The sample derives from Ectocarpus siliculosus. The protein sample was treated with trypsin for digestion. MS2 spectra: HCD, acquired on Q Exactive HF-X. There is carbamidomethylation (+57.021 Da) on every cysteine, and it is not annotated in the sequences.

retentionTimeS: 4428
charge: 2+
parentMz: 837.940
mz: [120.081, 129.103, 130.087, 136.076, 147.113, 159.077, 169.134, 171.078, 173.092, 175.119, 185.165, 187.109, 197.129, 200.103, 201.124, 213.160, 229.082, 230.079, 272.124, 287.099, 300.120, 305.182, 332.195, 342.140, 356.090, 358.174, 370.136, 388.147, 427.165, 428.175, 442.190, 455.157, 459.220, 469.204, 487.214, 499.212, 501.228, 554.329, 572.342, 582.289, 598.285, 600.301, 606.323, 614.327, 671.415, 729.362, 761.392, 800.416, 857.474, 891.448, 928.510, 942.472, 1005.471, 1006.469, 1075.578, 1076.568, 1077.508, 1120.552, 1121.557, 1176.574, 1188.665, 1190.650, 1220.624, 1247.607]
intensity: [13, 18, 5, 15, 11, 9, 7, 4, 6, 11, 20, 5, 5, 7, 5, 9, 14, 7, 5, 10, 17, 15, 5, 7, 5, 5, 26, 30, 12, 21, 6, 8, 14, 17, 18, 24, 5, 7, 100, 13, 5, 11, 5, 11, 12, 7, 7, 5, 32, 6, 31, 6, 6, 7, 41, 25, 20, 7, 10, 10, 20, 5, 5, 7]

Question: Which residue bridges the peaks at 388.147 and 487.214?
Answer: It works out to 99.067, which fits valine (V) (residue mass 99.068).

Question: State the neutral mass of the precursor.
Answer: Subtract 1.00728 from the m/z and multiply the result by 2: 1673.865 Da.

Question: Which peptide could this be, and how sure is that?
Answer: TGGGDVLFAGEVPGIGTK
Posterior probability: 0.99

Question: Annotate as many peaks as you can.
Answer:
y_6	572.342
y_11	1075.578
y_9	857.474
y_10	928.510
b_5	388.147
b_5-18	370.136
internal VL-28	185.165
y_12	1188.665
b_6	487.214
y_1-18	129.103
b_6-18	469.204
y_3	305.182
a_6	459.220
immonium F	120.081
b_7-18	582.289
y_7	671.415
y_1	147.113
b_7	600.301
internal GGGD	287.099
internal VL	213.160
b_2	159.077
y_6-18	554.329
internal GGD	230.079
internal VP-28	169.134
b_8-18	729.362
y_1-17	130.087
internal VP	197.129
internal LFA	332.195
internal GDV	272.124

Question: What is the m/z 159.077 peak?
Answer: Assignment for m/z 159.077: b_2, i.e. the first 2 residues (TG), charge 1+.

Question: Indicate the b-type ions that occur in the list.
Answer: b2, b5, b6 and b7.